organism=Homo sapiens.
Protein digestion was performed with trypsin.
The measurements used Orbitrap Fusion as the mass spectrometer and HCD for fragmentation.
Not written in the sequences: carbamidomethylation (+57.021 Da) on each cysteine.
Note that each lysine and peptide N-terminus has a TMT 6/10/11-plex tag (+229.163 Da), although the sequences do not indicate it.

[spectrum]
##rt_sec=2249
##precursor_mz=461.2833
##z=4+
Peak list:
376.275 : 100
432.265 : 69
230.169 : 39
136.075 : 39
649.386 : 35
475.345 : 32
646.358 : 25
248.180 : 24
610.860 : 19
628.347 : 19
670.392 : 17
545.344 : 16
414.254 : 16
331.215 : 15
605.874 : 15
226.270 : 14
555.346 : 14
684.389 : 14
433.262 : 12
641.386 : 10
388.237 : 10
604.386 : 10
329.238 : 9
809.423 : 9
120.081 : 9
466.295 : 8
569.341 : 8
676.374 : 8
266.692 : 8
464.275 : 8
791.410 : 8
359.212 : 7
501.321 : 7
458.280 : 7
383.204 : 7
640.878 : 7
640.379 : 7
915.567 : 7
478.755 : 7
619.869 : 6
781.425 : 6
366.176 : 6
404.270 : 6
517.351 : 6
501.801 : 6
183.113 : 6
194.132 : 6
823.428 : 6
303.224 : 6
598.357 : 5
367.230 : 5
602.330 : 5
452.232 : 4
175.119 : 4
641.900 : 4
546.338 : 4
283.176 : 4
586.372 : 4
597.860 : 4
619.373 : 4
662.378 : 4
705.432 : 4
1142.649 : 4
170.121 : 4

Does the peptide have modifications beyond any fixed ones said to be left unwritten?
None to report.

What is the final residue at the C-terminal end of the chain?
It is lysine (K).

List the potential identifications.
TTLPERPLTEVK
Conf.: 99%

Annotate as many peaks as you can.
376.275 [y1] | 432.265 [b2] | 230.169 [tag ion] | 649.386 [y9(2+)] | 475.345 [y2] | 610.860 [b9-H2O(2+)] | 545.344 [b3] | 414.254 [b2-H2O] | 331.215 [b1] | 684.389 [b10(2+)] | 433.262 [y9(3+)] | 604.386 [y3] | 569.341 [b8(2+)] | 464.275 [b6(2+)] | 383.204 [PER internal] | 640.878 [y9-NH3(2+)] | 640.379 [y9-H2O(2+)] | 915.567 [y6] | 619.869 [b9(2+)] | 404.270 [a2] | 517.351 [a3] | 303.224 [a1] | 586.372 [y3-H2O] | 705.432 [y4]

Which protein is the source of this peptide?
Serine/threonine-protein phosphatase 1 regulatory subunit 10 (PPP1R10, Q96QC0), residues 168 to 179.

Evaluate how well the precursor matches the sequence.
+0.7 ppm, based on a calculated m/z of 461.2830.

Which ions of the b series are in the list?
b1, b2, b3, b6, b8, b9 and b10.

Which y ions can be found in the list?
y1, y2, y3, y4, y6 and y9.